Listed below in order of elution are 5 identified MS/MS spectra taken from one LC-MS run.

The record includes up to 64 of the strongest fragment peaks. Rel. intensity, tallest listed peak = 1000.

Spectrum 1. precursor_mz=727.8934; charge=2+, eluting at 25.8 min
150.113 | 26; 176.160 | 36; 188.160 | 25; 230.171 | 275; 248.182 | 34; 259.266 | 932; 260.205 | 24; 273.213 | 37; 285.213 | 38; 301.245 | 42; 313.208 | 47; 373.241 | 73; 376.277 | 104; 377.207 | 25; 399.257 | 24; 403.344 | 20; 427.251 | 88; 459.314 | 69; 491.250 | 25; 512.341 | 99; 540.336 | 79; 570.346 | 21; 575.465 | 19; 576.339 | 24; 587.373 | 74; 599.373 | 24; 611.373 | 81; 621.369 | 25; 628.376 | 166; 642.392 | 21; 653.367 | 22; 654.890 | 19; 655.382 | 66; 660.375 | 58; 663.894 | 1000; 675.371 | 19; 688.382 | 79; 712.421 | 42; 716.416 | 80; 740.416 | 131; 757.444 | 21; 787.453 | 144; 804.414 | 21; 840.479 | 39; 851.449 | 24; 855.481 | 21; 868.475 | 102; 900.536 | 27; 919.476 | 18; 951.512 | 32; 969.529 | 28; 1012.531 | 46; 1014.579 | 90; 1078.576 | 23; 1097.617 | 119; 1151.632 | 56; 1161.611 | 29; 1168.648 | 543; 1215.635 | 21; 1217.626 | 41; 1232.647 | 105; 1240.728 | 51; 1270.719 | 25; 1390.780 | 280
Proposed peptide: [TMT6plex]-M[Oxidation]NIAEQM[Oxidation]K[TMT6plex]
How sure: 90%
Next best: nothing close
Precursor error: +3.3 ppm
Matched intensity: 25%
Species: Bacillus subtilis
Peaks accounted for:
150.113 | 26 (unassigned); 176.160 | 36 (unassigned); 188.160 | 25 (unassigned); 230.171 | 275 (intact tag); 248.182 | 34 (unassigned); 259.266 | 932 (unassigned); 260.205 | 24 (unassigned); 273.213 | 37 (unassigned); 285.213 | 38 (unassigned); 301.245 | 42 (unassigned); 313.208 | 47 (unassigned); 373.241 | 73 (unassigned); 376.277 | 104 (y1); 377.207 | 25 (b1); 399.257 | 24 (unassigned); 403.344 | 20 (unassigned); 427.251 | 88 (b2-CH4SO); 459.314 | 69 (y2-CH4SO); 491.250 | 25 (b2); 512.341 | 99 (unassigned); 540.336 | 79 (b3-CH4SO); 570.346 | 21 (unassigned); 575.465 | 19 (unassigned); 576.339 | 24 (a3); 587.373 | 74 (y3-CH4SO); 599.373 | 24 (unassigned); 611.373 | 81 (b4-CH4SO); 621.369 | 25 (unassigned); 628.376 | 166 (unassigned); 642.392 | 21 (unassigned); 653.367 | 22 (unassigned); 654.890 | 19 (unassigned); 655.382 | 66 (unassigned); 660.375 | 58 (unassigned); 663.894 | 1000 (unassigned); 675.371 | 19 (b4); 688.382 | 79 (unassigned); 712.421 | 42 (unassigned); 716.416 | 80 (y4-CH4SO); 740.416 | 131 (b5-CH4SO); 757.444 | 21 (unassigned); 787.453 | 144 (y5-CH4SO); 804.414 | 21 (b5); 840.479 | 39 (unassigned); 851.449 | 24 (y5); 855.481 | 21 (unassigned); 868.475 | 102 (b6-CH4SO); 900.536 | 27 (y6-CH4SO); 919.476 | 18 (unassigned); 951.512 | 32 (unassigned); 969.529 | 28 (unassigned); 1012.531 | 46 (unassigned); 1014.579 | 90 (y7-CH4SO); 1078.576 | 23 (y7); 1097.617 | 119 (unassigned); 1151.632 | 56 (unassigned); 1161.611 | 29 (unassigned); 1168.648 | 543 (unassigned); 1215.635 | 21 (unassigned); 1217.626 | 41 (unassigned); 1232.647 | 105 (unassigned); 1240.728 | 51 (unassigned); 1270.719 | 25 (unassigned); 1390.780 | 280 (unassigned)

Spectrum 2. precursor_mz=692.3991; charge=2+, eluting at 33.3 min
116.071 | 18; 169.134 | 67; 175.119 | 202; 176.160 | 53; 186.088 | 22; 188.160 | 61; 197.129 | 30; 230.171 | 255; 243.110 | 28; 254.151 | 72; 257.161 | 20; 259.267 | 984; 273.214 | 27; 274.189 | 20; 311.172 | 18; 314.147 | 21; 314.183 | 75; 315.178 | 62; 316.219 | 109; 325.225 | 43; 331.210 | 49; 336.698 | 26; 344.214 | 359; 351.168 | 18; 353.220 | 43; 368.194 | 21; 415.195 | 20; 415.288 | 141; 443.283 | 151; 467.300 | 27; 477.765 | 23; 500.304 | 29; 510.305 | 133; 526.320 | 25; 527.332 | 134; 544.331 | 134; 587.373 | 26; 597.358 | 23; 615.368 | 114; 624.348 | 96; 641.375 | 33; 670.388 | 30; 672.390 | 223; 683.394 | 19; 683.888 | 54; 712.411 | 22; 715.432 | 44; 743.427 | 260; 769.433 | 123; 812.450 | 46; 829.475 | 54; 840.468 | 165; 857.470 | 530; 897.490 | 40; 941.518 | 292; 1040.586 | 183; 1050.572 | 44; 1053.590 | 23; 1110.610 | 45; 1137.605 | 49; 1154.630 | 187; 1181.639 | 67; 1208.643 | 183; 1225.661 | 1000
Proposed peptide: [TMT6plex]-NVTAGANPVGVR
How sure: 99%
Next best: nothing close
Precursor error: +0.2 ppm
Matched intensity: 60%
Peaks accounted for:
116.071 | 18 (unassigned); 169.134 | 67 (internal PV-CO); 175.119 | 202 (y1); 176.160 | 53 (unassigned); 186.088 | 22 (internal AN); 188.160 | 61 (unassigned); 197.129 | 30 (internal PV); 230.171 | 255 (intact tag); 243.110 | 28 (internal GAN); 254.151 | 72 (internal PVG); 257.161 | 20 (y2-NH3); 259.267 | 984 (unassigned); 273.214 | 27 (unassigned); 274.189 | 20 (y2); 311.172 | 18 (internal NPV); 314.147 | 21 (internal AGAN); 314.183 | 75 (y3-NH3); 315.178 | 62 (unassigned); 316.219 | 109 (a1); 325.225 | 43 (unassigned); 331.210 | 49 (y3); 336.698 | 26 (unassigned); 344.214 | 359 (b1); 351.168 | 18 (unassigned); 353.220 | 43 (internal PVGV); 368.194 | 21 (internal NPVG); 415.195 | 20 (unassigned); 415.288 | 141 (a2); 443.283 | 151 (b2); 467.300 | 27 (unassigned); 477.765 | 23 (unassigned); 500.304 | 29 (unassigned); 510.305 | 133 (y5-NH3); 526.320 | 25 (b3-H2O); 527.332 | 134 (y5); 544.331 | 134 (b3); 587.373 | 26 (a4); 597.358 | 23 (b4-H2O); 615.368 | 114 (b4); 624.348 | 96 (y6-NH3); 641.375 | 33 (y6); 670.388 | 30 (unassigned); 672.390 | 223 (b5); 683.394 | 19 (precursor-H2O^2); 683.888 | 54 (precursor-NH3^2); 712.411 | 22 (y7); 715.432 | 44 (a6); 743.427 | 260 (b6); 769.433 | 123 (y8); 812.450 | 46 (unassigned); 829.475 | 54 (a7); 840.468 | 165 (y9); 857.470 | 530 (b7); 897.490 | 40 (unassigned); 941.518 | 292 (y10); 1040.586 | 183 (y11); 1050.572 | 44 (unassigned); 1053.590 | 23 (b9); 1110.610 | 45 (b10); 1137.605 | 49 (unassigned); 1154.630 | 187 (unassigned); 1181.639 | 67 (unassigned); 1208.643 | 183 (unassigned); 1225.661 | 1000 (unassigned)

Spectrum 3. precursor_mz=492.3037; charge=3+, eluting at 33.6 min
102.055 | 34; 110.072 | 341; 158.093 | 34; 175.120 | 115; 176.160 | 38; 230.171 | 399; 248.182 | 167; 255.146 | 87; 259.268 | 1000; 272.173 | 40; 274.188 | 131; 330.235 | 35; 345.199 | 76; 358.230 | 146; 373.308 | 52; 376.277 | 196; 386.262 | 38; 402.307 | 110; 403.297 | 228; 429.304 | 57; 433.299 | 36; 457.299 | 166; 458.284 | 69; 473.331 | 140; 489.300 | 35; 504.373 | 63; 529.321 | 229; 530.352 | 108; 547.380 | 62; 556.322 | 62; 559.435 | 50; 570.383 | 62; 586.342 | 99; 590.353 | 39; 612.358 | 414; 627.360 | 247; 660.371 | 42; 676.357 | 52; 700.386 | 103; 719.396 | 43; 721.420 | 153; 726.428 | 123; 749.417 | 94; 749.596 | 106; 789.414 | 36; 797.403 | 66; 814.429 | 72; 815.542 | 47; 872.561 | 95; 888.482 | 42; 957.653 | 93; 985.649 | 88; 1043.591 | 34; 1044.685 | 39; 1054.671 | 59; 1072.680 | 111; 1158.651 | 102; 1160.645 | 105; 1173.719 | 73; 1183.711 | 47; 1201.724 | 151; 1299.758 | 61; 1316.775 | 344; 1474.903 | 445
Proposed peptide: [TMT6plex]-K[TMT6plex]VEGISEVR
How sure: 90%
Next best: nothing close
Precursor error: -1.9 ppm
Matched intensity: 26%
Species: Bacillus subtilis
Peaks accounted for:
102.055 | 34 (immonium E); 110.072 | 341 (unassigned); 158.093 | 34 (y1-NH3); 175.120 | 115 (y1); 176.160 | 38 (unassigned); 230.171 | 399 (intact tag); 248.182 | 167 (unassigned); 255.146 | 87 (unassigned); 259.268 | 1000 (unassigned); 272.173 | 40 (unassigned); 274.188 | 131 (y2); 330.235 | 35 (unassigned); 345.199 | 76 (unassigned); 358.230 | 146 (unassigned); 373.308 | 52 (unassigned); 376.277 | 196 (unassigned); 386.262 | 38 (unassigned); 402.307 | 110 (unassigned); 403.297 | 228 (unassigned); 429.304 | 57 (unassigned); 433.299 | 36 (unassigned); 457.299 | 166 (unassigned); 458.284 | 69 (unassigned); 473.331 | 140 (unassigned); 489.300 | 35 (unassigned); 504.373 | 63 (unassigned); 529.321 | 229 (unassigned); 530.352 | 108 (unassigned); 547.380 | 62 (unassigned); 556.322 | 62 (unassigned); 559.435 | 50 (a1); 570.383 | 62 (unassigned); 586.342 | 99 (unassigned); 590.353 | 39 (unassigned); 612.358 | 414 (unassigned); 627.360 | 247 (unassigned); 660.371 | 42 (y6); 676.357 | 52 (unassigned); 700.386 | 103 (unassigned); 719.396 | 43 (unassigned); 721.420 | 153 (unassigned); 726.428 | 123 (unassigned); 749.417 | 94 (unassigned); 749.596 | 106 (unassigned); 789.414 | 36 (y7); 797.403 | 66 (unassigned); 814.429 | 72 (unassigned); 815.542 | 47 (b3); 872.561 | 95 (b4); 888.482 | 42 (y8); 957.653 | 93 (a5); 985.649 | 88 (b5); 1043.591 | 34 (unassigned); 1044.685 | 39 (a6); 1054.671 | 59 (b6-H2O); 1072.680 | 111 (b6); 1158.651 | 102 (unassigned); 1160.645 | 105 (unassigned); 1173.719 | 73 (unassigned); 1183.711 | 47 (b7-H2O); 1201.724 | 151 (b7); 1299.758 | 61 (unassigned); 1316.775 | 344 (unassigned); 1474.903 | 445 (precursor)

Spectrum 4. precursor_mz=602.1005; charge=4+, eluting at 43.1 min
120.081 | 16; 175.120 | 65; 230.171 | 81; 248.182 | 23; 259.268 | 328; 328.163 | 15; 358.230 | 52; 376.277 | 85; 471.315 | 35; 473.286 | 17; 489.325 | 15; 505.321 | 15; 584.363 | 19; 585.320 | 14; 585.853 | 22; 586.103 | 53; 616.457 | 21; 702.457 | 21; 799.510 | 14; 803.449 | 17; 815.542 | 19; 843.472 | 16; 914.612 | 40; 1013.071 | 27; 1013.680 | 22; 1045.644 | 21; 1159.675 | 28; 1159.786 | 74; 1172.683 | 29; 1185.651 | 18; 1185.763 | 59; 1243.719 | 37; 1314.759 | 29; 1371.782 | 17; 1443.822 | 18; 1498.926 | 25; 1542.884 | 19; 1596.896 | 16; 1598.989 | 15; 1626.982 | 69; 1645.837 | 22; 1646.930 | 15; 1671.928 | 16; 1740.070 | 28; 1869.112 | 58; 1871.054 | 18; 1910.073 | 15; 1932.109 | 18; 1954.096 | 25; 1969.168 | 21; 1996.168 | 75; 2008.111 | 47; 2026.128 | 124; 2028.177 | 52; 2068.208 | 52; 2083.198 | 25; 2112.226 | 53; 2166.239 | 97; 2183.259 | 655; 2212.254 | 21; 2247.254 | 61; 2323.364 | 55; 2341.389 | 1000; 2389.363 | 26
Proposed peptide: [TMT6plex]-M[Oxidation]K[TMT6plex]EVNK[TMT6plex]EQIEQAVR
How sure: 90%
Next best: nothing close
Precursor error: +0.5 ppm
Matched intensity: 13%
Species: Bacillus subtilis
Peaks accounted for:
120.081 | 16 (unassigned); 175.120 | 65 (y1); 230.171 | 81 (intact tag); 248.182 | 23 (unassigned); 259.268 | 328 (unassigned); 328.163 | 15 (unassigned); 358.230 | 52 (unassigned); 376.277 | 85 (unassigned); 471.315 | 35 (unassigned); 473.286 | 17 (y4); 489.325 | 15 (unassigned); 505.321 | 15 (unassigned); 584.363 | 19 (unassigned); 585.320 | 14 (unassigned); 585.853 | 22 (unassigned); 586.103 | 53 (precursor-CH4SO^4); 616.457 | 21 (unassigned); 702.457 | 21 (unassigned); 799.510 | 14 (b3-CH4SO); 803.449 | 17 (unassigned); 815.542 | 19 (unassigned); 843.472 | 16 (y7); 914.612 | 40 (unassigned); 1013.071 | 27 (unassigned); 1013.680 | 22 (unassigned); 1045.644 | 21 (unassigned); 1159.675 | 28 (unassigned); 1159.786 | 74 (unassigned); 1172.683 | 29 (unassigned); 1185.651 | 18 (unassigned); 1185.763 | 59 (unassigned); 1243.719 | 37 (unassigned); 1314.759 | 29 (unassigned); 1371.782 | 17 (unassigned); 1443.822 | 18 (y10); 1498.926 | 25 (b7-CH4SO); 1542.884 | 19 (y11); 1596.896 | 16 (unassigned); 1598.989 | 15 (unassigned); 1626.982 | 69 (b8-CH4SO); 1645.837 | 22 (unassigned); 1646.930 | 15 (unassigned); 1671.928 | 16 (y12); 1740.070 | 28 (b9-CH4SO); 1869.112 | 58 (b10-CH4SO); 1871.054 | 18 (unassigned); 1910.073 | 15 (unassigned); 1932.109 | 18 (unassigned); 1954.096 | 25 (unassigned); 1969.168 | 21 (unassigned); 1996.168 | 75 (unassigned); 2008.111 | 47 (unassigned); 2026.128 | 124 (unassigned); 2028.177 | 52 (unassigned); 2068.208 | 52 (b12-CH4SO); 2083.198 | 25 (unassigned); 2112.226 | 53 (unassigned); 2166.239 | 97 (unassigned); 2183.259 | 655 (unassigned); 2212.254 | 21 (unassigned); 2247.254 | 61 (unassigned); 2323.364 | 55 (unassigned); 2341.389 | 1000 (unassigned); 2389.363 | 26 (unassigned)

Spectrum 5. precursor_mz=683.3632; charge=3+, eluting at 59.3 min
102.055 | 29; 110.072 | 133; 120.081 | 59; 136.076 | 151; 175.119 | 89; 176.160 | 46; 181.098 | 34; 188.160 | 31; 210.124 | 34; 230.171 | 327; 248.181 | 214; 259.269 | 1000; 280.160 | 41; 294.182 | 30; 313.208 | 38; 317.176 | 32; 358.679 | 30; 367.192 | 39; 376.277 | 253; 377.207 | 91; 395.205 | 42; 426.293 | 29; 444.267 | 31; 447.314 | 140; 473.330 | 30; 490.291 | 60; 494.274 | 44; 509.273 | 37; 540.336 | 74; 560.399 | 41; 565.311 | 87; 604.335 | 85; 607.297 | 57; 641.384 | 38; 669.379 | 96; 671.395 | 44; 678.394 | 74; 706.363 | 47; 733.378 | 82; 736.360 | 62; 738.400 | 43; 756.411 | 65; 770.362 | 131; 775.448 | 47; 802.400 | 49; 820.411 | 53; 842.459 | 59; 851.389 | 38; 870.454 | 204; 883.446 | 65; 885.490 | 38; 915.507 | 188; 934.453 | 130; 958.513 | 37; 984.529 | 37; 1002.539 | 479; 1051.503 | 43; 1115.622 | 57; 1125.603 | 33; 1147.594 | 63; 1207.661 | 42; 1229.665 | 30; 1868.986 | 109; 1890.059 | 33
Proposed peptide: [TMT6plex]-VDVQVDDGFM[Oxidation]HIAK[TMT6plex]
How sure: 90%
Next best: nothing close
Precursor error: -6.7 ppm
Matched intensity: 18%
Species: Bacillus subtilis
Peaks accounted for:
102.055 | 29 (unassigned); 110.072 | 133 (immonium H); 120.081 | 59 (immonium F); 136.076 | 151 (unassigned); 175.119 | 89 (unassigned); 176.160 | 46 (unassigned); 181.098 | 34 (unassigned); 188.160 | 31 (unassigned); 210.124 | 34 (unassigned); 230.171 | 327 (intact tag); 248.181 | 214 (unassigned); 259.269 | 1000 (unassigned); 280.160 | 41 (unassigned); 294.182 | 30 (unassigned); 313.208 | 38 (unassigned); 317.176 | 32 (unassigned); 358.679 | 30 (unassigned); 367.192 | 39 (unassigned); 376.277 | 253 (y1); 377.207 | 91 (unassigned); 395.205 | 42 (unassigned); 426.293 | 29 (unassigned); 444.267 | 31 (b2); 447.314 | 140 (y2); 473.330 | 30 (unassigned); 490.291 | 60 (unassigned); 494.274 | 44 (unassigned); 509.273 | 37 (unassigned); 540.336 | 74 (unassigned); 560.399 | 41 (y3); 565.311 | 87 (unassigned); 604.335 | 85 (unassigned); 607.297 | 57 (unassigned); 641.384 | 38 (unassigned); 669.379 | 96 (unassigned); 671.395 | 44 (b4); 678.394 | 74 (unassigned); 706.363 | 47 (unassigned); 733.378 | 82 (unassigned); 736.360 | 62 (unassigned); 738.400 | 43 (unassigned); 756.411 | 65 (unassigned); 770.362 | 131 (unassigned); 775.448 | 47 (unassigned); 802.400 | 49 (unassigned); 820.411 | 53 (unassigned); 842.459 | 59 (unassigned); 851.389 | 38 (unassigned); 870.454 | 204 (unassigned); 883.446 | 65 (unassigned); 885.490 | 38 (b6); 915.507 | 188 (unassigned); 934.453 | 130 (unassigned); 958.513 | 37 (unassigned); 984.529 | 37 (unassigned); 1002.539 | 479 (unassigned); 1051.503 | 43 (unassigned); 1115.622 | 57 (unassigned); 1125.603 | 33 (unassigned); 1147.594 | 63 (unassigned); 1207.661 | 42 (unassigned); 1229.665 | 30 (unassigned); 1868.986 | 109 (unassigned); 1890.059 | 33 (unassigned)

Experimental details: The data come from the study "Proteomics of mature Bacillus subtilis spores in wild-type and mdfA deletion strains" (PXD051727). Organism of origin: Bacillus subtilis PY79. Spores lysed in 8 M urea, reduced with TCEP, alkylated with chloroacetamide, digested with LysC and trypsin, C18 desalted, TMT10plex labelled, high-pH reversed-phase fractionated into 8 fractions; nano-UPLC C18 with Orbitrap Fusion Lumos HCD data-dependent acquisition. Peptides were generated by digestion with trypsin.